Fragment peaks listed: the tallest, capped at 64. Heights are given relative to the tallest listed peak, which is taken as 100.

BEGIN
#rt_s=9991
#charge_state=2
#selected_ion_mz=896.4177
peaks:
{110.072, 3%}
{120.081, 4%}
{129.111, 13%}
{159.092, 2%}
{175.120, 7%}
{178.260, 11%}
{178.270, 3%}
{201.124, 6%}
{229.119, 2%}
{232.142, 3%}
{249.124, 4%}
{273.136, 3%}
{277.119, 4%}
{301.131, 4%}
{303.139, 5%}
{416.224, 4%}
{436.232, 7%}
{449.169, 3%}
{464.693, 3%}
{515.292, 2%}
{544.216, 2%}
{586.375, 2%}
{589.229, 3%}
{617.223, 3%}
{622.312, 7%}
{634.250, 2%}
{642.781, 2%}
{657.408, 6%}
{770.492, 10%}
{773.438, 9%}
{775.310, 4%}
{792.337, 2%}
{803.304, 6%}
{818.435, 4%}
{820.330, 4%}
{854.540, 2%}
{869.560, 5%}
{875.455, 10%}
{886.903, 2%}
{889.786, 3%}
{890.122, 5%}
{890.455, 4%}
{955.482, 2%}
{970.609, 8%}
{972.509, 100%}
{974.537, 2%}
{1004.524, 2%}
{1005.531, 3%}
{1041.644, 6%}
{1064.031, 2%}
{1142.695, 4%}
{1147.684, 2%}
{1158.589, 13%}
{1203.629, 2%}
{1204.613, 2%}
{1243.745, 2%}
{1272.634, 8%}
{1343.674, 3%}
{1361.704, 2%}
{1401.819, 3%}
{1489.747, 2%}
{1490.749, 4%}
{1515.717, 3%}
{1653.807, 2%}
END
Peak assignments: {"y1": 175.120, "y2": 232.142, "y4": 436.232, "y5": 622.312, "y7": 818.435, "y8": 875.455, "y9": 972.509, "y10": 1158.589, "y11": 1272.634, "y12": 1343.674, "y14": 1515.717, "b2": 277.119, "b4": 449.169, "b6": 634.250, "b7": 820.330, "y9-NH3": 955.482, "b6-NH3": 617.223, "b7-NH3": 803.304, "a2": 249.124, "a7": 792.337, "internal NW-CO": 273.136, "internal NW": 301.131, "F immonium": 120.081, "W immonium": 159.092}
Top candidate: FEGDANWPGPVWGFGR
ID confidence: 0.99
Lower-ranked matches: -
PTMs: none | Elemental formula: C85H110N22O22 | Mass error: +2.4 ppm | Intensity explained: 57% | Protein: Hypothetical conserved protein (RHE_CH00127, Q2KDY4) | Position in protein: 99-114 | Neutral mass: 1790.821 Da | Stretches of unproven order: F1-E2, G3-D4, P10-V11, G13-F14

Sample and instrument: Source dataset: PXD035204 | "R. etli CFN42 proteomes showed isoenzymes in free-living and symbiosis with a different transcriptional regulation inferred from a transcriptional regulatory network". The sample was obtained from Rhizobium etli CFN 42. Comparative proteomics of Rhizobium etli CFN42 grown free-living for 6 h in ammonium-succinate minimal medium versus bacteroids isolated from Phaseolus vulgaris nodules at 18 days post-inoculation. Protein profiles were used to identify condition-specific isoenzymes and to infer transcriptional regulatory networks for each state. Sample details: strain: CFN42; material: bacteroids from root nodules; setting: symbiosis with Phaseolus vulgaris; time: 18 days post-inoculation. Peptides were generated by digestion with trypsin. Run on LTQ, fragmented with HCD.